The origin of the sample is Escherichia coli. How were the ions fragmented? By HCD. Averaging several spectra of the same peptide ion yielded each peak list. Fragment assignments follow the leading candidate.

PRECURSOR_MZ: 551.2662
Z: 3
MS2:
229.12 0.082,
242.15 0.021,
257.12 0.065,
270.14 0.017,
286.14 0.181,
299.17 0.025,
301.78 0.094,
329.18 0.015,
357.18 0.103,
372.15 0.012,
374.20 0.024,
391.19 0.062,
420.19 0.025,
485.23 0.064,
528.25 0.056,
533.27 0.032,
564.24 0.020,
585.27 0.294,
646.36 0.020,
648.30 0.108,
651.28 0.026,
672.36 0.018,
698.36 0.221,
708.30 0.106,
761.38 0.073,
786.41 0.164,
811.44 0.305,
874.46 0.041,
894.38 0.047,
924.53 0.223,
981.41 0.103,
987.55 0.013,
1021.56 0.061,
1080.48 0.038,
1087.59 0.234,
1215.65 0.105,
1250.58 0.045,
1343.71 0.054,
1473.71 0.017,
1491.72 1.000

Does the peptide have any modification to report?
Reportable modification: yes; phosphorylation on Y6.

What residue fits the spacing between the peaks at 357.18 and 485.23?
The gap equals 128.05 and corresponds to glutamine (Q), which has a residue mass of 128.06.

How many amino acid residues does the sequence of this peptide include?
Residue count: 14.

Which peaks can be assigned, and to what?
391.19 = y3 +SER | 528.25 = y4 +H | 585.27 = y5 +G | 698.36 = y6 +I | 811.44 = y7 +I | 924.53 = y8 +I | 229.12 = b2 +DI | 286.14 = b3 +G | 357.18 = b4 +A | 485.23 = b5 +Q | 329.18 = a4 | 242.15 = internal-IGA | 257.12 = internal-GAQ

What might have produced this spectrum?
DIGAQY[+79.9663]IIIGHSER, confident

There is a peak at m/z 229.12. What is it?
At m/z 229.12 the ion is b2, which denotes the first 2 residues (DI), charge 1+.